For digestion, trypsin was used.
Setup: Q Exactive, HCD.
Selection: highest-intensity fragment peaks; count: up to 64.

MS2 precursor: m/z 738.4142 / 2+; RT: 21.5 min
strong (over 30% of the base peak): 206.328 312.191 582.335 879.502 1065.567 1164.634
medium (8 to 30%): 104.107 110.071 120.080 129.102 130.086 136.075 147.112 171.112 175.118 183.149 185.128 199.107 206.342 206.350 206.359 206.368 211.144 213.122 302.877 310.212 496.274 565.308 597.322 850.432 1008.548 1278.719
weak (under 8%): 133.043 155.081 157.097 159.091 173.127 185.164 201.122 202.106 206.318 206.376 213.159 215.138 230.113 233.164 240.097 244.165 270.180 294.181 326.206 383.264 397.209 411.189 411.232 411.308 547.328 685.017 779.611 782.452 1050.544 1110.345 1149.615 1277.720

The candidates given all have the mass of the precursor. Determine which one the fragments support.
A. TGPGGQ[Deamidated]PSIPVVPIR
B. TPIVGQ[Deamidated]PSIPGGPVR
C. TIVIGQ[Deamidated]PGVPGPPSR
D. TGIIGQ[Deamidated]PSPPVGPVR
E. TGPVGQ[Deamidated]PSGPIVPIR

Candidate B. Matched b and y fragment ions: 2 for A, 11 for B, 2 for C, 1 for D and 1 for E.

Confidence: 99%
Annotated peaks:
129.102  internal VG-CO
155.081  internal PG
157.097  internal VG
171.112  a2
173.127  internal SI-CO
175.118  y1
183.149  internal PI-CO
185.164  internal IV-CO
199.107  b2
201.122  internal SI
211.144  internal PI
213.159  internal IV
270.180  internal IVG
294.181  b3-H2O
310.212  internal PIV
312.191  b3
411.232  y4-NH3
496.274  internal PIVGQ[Deamidated]
565.308  y6-NH3
582.335  y6
597.322  b6
782.452  y8
879.502  y9
1008.548  y10
1065.567  y11
1164.634  y12
1277.720  y13
1278.719  y13 iso1